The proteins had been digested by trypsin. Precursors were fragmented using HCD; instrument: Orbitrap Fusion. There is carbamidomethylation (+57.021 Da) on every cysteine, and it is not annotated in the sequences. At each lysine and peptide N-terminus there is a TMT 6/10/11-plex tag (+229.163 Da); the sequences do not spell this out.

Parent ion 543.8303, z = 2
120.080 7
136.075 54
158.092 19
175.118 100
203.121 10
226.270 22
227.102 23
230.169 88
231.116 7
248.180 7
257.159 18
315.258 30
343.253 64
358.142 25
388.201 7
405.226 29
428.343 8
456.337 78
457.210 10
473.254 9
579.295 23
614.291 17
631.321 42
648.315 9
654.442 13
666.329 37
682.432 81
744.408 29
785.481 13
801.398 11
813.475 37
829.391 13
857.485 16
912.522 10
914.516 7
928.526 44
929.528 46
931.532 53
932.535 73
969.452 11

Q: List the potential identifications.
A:
* LLPEMVR (fairly confident, 95%)

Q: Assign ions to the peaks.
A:
y1 175.118
whole tag 230.169
b4 682.432
b2 456.337
b1 343.253
y5 631.321
b5 813.475
a1 315.258
y3 405.226
y6 744.408
internal-PEM 358.142
internal-PE 227.102
y1-NH3 158.092
y2-NH3 257.159
y5-NH3 614.291
a5 785.481
internal-MV-CO 203.121
internal-PEMV 457.210
a2 428.343
y3-NH3 388.201
internal-MV 231.116